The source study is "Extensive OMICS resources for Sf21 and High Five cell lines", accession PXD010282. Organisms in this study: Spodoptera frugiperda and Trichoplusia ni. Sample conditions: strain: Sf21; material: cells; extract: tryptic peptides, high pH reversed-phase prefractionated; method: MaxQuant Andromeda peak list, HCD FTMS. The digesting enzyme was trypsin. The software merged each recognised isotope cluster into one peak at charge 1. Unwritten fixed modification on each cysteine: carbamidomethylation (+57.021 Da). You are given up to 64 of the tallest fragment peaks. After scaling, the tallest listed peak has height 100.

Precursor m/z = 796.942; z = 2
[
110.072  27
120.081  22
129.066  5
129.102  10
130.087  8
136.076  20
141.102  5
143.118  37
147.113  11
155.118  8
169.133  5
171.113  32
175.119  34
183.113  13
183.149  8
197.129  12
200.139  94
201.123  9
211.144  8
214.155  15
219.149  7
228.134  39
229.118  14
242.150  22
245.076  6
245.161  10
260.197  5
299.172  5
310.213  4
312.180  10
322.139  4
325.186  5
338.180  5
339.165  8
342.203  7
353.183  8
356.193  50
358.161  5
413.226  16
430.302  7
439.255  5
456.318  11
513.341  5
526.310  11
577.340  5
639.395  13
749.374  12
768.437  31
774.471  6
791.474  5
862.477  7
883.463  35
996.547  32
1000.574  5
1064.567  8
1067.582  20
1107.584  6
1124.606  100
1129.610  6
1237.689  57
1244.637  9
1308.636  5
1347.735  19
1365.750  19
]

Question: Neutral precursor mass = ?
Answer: Neutral mass = 2 × (m/z − 1.00728) = 1591.869 Da.

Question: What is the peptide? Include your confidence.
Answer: NIQLGAIDELLTHR
ID confidence: 0.99

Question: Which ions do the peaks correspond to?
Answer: 110.07 -> imm. H, 129.07 -> int GA, 143.12 -> int LG-CO, 171.11 -> int LG, 175.12 -> y1, 200.14 -> a2, 201.12 -> int ID-CO, 214.16 -> int IQ-CO, 228.13 -> b2, 229.12 -> int ID, 242.15 -> int IQ, 245.08 -> int DE, 299.17 -> int QLG, 312.18 -> y2, 338.18 -> b3-H2O, 339.17 -> b3-NH3, 356.19 -> b3, 358.16 -> int IDE, 413.23 -> y3, 526.31 -> y4, 639.40 -> y5, 768.44 -> y6, 883.46 -> y7, 996.55 -> y8, 1067.58 -> b10, 1107.58 -> y10-NH3, 1124.61 -> y10, 1237.69 -> y11, 1347.74 -> y12-H2O, 1365.75 -> y12

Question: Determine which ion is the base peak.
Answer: m/z 1124.606 corresponds to y10, i.e. the last 10 residues (GAIDELLTHR), charge 1+.

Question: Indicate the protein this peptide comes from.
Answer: SFRICE_011248 (SFRICE_011248, A0A2H1VV57, Spodoptera frugiperda), residues 420 to 433; number of other genes with the same peptide: 1.

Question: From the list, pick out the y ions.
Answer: y1, y2, y3, y4, y5, y6, y7, y8, y10, y11 and y12.

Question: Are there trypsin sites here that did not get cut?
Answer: Zero.